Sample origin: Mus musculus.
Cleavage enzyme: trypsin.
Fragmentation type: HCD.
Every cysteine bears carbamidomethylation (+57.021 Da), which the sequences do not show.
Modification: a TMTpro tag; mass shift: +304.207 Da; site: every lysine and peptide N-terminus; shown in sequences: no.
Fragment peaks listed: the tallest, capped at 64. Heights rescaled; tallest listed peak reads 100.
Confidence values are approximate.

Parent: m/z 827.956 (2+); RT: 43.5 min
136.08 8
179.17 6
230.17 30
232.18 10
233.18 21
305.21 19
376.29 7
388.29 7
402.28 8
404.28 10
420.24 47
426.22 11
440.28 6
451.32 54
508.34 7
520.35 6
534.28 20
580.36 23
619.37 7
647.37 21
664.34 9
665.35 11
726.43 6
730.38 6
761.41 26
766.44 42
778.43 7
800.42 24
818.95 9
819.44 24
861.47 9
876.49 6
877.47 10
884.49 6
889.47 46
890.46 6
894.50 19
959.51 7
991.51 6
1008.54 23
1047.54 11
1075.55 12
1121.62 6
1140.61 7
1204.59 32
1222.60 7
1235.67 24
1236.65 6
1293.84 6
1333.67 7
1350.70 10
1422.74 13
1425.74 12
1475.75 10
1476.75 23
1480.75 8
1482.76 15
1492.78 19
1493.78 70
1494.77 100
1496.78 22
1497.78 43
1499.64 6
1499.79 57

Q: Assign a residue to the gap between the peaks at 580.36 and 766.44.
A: The spacing of 186.08 matches tryptophan (W), whose residue mass is 186.08.

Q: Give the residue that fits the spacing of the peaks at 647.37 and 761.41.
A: It works out to 114.04, which fits asparagine (N) (residue mass 114.04).

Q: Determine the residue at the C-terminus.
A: That is lysine (K).

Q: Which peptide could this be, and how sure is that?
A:
1) DNLNQWEK: 99%

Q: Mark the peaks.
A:
ion	m/z
y1	451.32
b1	420.24
b5	889.47
y3	766.44
b7	1204.59
b4	761.41
y7	1235.67
prec-NH3++	819.44
y5	1008.54
y2	580.36
b3	647.37
b2	534.28
whole tag	305.21
y4	894.50
b6	1075.55
y4-NH3	877.47
a5	861.47
prec-H2O++	818.95
a3	619.37
y6	1121.62
y5-NH3	991.51
y4-H2O	876.49

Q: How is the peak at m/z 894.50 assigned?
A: The peak at m/z 894.50 is y4: the last 4 residues (QWEK), charge 1+.

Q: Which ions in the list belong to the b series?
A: b1, b2, b3, b4, b5, b6 and b7.